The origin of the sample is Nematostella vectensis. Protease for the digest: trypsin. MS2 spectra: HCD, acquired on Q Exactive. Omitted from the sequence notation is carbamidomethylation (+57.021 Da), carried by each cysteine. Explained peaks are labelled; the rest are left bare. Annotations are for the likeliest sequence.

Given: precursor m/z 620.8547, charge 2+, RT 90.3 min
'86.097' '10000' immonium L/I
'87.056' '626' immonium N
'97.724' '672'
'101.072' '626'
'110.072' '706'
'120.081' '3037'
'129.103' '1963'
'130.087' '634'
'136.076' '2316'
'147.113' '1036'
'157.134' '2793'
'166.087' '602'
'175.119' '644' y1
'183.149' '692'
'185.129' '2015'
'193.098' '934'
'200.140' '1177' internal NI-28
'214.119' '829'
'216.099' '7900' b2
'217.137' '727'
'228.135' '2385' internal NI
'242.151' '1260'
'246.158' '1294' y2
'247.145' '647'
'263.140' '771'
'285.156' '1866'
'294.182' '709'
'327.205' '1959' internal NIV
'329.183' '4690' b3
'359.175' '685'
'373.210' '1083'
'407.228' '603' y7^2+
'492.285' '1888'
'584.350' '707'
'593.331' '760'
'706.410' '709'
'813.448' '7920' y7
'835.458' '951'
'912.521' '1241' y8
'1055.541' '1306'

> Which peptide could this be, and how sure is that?
TNIVPIIEDAR
ID confidence: 99%

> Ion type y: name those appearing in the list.
y1, y2, y7 and y8.